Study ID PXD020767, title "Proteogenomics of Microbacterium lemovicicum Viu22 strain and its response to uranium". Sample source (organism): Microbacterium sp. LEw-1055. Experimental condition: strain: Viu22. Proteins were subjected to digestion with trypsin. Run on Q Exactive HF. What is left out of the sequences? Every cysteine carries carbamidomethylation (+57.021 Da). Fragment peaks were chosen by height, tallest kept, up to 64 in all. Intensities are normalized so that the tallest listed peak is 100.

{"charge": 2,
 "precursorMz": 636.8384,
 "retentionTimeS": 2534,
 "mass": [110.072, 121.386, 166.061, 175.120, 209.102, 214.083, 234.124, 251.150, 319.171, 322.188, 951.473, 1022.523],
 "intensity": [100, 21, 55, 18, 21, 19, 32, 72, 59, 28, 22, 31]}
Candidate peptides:
1. IHAVAYALDGSR - high, 90%
Formula: C56H89N17O17
Calculated monoisotopic mass: 1271.6622 Da
Mass error: +0.0 ppm
Intensity explained: 73%
Cleavages seen: 4 of 11
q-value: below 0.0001
Precursor neutral mass: 1271.662 Da
Order not fixed by the main ion series: I1-H2, V4-D9, G10-S11
What each peak is: 110.072 (immonium H); 175.120 (y1); 209.102 (int(HA)); 251.150 (b2); 319.171 (y3); 322.188 (b3); 951.473 (y9); 1022.523 (y10)